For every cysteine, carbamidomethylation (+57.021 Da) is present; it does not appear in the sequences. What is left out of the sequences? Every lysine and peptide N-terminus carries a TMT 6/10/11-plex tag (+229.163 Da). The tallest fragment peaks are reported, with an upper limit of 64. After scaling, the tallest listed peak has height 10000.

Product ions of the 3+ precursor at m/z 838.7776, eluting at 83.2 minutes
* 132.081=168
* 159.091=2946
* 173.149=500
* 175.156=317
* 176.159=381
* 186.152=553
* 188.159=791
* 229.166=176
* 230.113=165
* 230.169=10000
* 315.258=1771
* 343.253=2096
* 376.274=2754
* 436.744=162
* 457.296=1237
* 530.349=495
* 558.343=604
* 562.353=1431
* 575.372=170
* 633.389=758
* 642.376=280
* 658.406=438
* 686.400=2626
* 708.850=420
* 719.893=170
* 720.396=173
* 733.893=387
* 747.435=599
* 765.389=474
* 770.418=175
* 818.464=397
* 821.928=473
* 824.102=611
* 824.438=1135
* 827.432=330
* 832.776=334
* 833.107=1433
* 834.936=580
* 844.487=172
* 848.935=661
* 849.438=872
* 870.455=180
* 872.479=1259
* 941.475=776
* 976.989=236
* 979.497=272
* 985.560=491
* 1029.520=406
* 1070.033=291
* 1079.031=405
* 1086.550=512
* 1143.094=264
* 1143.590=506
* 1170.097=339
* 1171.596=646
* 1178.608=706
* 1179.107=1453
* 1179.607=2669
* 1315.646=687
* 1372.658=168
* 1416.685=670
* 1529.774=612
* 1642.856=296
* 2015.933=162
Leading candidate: INTQWLLTSGTTEANAWK with a sodium ion in place of a proton (+21.982 Da); the site is not settled, 90%
From protein: Streptavidin (P22629); Protein positions: 128-145; Organism: Streptomyces avidinii; Neutral mass: 2513.311 Da
Labelled peaks:
ion	m/z
immonium W	159.091
int(TQ)	230.113
whole tag	230.169
a1	315.258
b1	343.253
y1	376.274
b2	457.296
a3	530.349
b3	558.343
y2	562.353
y3	633.389
a4	658.406
b4	686.400
y11(2+)	708.850
y4	747.435
y12(2+)	765.389
y5	818.464
y13(2+)	821.928
precursor-18(3+)	832.776
precursor-17(3+)	833.107
a5	844.487
b5	872.479
b6	985.560
y16(2+)	1029.520
y17(2+)	1086.550
y8	1171.596
y10	1315.646
y11	1416.685
y12	1529.774
y13	1642.856

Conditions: Origin (species): Mus musculus. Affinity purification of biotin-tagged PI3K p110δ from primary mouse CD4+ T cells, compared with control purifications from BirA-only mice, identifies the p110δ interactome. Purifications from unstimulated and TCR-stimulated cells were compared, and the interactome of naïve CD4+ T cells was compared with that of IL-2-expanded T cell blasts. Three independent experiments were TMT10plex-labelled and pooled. Recorded for this sample: material: CD4+ T cell blasts; extract: streptavidin affinity purification; mixed: p110δ-AviTag vs control pull-down, unstimulated vs TCR-stimulated. Protein digestion was performed with trypsin. Instrument = Q Exactive Plus; fragmentation = HCD.